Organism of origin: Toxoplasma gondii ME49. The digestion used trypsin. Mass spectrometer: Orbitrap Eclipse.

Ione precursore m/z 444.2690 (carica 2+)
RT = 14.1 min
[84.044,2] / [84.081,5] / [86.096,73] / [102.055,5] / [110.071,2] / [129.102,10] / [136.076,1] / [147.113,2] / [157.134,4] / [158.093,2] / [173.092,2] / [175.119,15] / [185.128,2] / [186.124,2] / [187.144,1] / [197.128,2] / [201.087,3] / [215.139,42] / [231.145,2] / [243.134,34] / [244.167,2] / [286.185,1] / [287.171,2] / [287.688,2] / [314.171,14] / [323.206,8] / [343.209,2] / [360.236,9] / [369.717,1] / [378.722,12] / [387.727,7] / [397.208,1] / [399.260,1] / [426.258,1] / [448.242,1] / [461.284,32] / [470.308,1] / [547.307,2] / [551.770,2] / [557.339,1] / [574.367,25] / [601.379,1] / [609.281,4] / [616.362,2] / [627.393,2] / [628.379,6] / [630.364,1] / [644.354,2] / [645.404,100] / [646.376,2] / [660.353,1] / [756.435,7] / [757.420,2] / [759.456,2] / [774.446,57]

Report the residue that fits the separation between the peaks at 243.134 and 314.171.
The gap comes to 71.037. The residue that fits is alanine (A), residue mass 71.037.

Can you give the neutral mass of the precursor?
Take the m/z, subtract 1.00728, multiply what remains by 2, and you get 886.523 Da.

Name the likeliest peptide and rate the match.
IEALTGKR, very strong, 99%

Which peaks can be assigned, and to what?
m/z 175.119: y1 +R
m/z 360.236: y3 +GK
m/z 461.284: y4 +T
m/z 231.145: y4²⁺
m/z 574.367: y5 +L
m/z 287.688: y5²⁺
m/z 645.404: y6 +A
m/z 323.206: y6²⁺
m/z 774.446: y7 +E
m/z 387.727: y7²⁺
m/z 243.134: b2 +IE
m/z 314.171: b3 +A
m/z 158.093: y1-NH3
m/z 286.185: y2-NH3
m/z 343.209: y3-NH3
m/z 557.339: y5-NH3
m/z 627.393: y6-H2O
m/z 628.379: y6-NH3
m/z 756.435: y7-H2O
m/z 757.420: y7-NH3
m/z 378.722: y7-H2O²⁺
m/z 215.139: a2
m/z 157.134: AL-CO internal
m/z 173.092: EA-CO internal
m/z 185.128: AL internal
m/z 186.124: GK internal
m/z 201.087: EA internal
m/z 287.171: TGK internal
m/z 84.044: imm. E-H2O
m/z 84.081: imm. K-NH3
m/z 86.096: imm. L/I
m/z 102.055: imm. E

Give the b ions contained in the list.
b2 and b3.

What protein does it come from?
Tryptophan--tRNA ligase, cytoplasmic (TGME49_288360, A0A125YPR4), residues 318 to 325.

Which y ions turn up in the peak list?
y1, y3, y4, y5, y6 and y7.